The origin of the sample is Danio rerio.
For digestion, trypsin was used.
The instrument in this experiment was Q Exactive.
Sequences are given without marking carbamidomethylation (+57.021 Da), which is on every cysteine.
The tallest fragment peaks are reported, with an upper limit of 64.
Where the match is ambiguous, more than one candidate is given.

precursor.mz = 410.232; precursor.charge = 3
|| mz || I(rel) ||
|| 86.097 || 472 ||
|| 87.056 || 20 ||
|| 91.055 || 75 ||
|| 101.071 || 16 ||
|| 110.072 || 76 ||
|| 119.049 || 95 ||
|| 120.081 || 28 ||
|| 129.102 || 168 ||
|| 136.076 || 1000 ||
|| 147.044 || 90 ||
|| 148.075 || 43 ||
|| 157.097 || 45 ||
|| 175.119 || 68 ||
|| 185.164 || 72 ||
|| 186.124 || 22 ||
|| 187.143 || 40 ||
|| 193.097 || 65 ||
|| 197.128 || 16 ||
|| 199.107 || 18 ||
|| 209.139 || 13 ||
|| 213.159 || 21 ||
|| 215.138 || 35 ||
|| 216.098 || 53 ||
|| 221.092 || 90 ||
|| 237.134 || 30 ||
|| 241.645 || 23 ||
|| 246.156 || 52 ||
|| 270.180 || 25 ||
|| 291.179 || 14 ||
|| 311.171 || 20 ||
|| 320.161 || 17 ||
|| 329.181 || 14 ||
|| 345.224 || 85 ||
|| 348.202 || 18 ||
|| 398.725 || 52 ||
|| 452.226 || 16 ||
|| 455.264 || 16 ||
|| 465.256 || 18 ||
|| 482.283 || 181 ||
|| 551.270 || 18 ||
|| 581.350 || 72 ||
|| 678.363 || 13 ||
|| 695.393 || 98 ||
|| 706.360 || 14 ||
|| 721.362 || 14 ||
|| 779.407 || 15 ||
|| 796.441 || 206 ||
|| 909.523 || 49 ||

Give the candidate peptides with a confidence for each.
YGVITNVHVAR - 0.99

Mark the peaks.
imm L/I at 86.097, imm N at 87.056, imm H at 110.072, int. GV-CO at 129.102, imm Y at 136.076, int. GV at 157.097, y1 at 175.119, int. VI-CO at 185.164, int. IT-CO at 187.143, a2 at 193.097, int. IT-H2O at 197.128, int. VH-CO at 209.139, int. VI at 213.159, int. IT at 215.138, int. TN at 216.098, b2 at 221.092, int. VH at 237.134, y4^2+ at 241.645, y2 at 246.156, int. GVI at 270.180, y5^2+ at 291.179, int. ITN-H2O at 311.171, b3 at 320.161, int. ITN at 329.181, y3 at 345.224, y6^2+ at 348.202, y7^2+ at 398.725, int. TNVH at 452.226, y8^2+ at 455.264, y4-NH3 at 465.256, y4 at 482.283, y5 at 581.350, y6-NH3 at 678.363, y6 at 695.393, y7 at 796.441, y8 at 909.523

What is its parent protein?
Cold-inducible RNA-binding protein A (cirbpa, Q566W6), residues 28 to 38.